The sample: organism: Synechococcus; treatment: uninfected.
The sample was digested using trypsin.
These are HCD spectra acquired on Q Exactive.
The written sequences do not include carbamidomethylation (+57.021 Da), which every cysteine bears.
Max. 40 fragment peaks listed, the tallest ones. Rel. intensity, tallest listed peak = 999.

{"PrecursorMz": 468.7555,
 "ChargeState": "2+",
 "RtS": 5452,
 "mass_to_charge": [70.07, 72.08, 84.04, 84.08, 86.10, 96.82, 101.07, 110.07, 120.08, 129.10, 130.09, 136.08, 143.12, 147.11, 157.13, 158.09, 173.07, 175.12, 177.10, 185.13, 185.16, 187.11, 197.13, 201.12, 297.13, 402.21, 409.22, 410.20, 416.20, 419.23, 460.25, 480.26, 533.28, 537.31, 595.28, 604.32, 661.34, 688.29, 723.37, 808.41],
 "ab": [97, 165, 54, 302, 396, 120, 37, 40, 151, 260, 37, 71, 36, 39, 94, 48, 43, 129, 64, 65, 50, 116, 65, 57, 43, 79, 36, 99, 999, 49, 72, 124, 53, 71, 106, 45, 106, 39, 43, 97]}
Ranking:
- KFQNPFR: high, 95%
Molecular formula: C44H65N13O10
Theoretical neutral mass: 935.4977 Da
Precursor error: -1.4 ppm
Matched intensity: 23%
Backbone bonds with an ion: 4 of 6
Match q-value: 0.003
Neutral mass: 935.496 Da
Peaks accounted for:
70.07: imm P
84.04: imm Q-NH3
84.08: imm K-NH3
101.07: imm Q
120.08: imm F
158.09: y1-NH3
175.12: y1
533.28: y4
661.34: y5
808.41: y6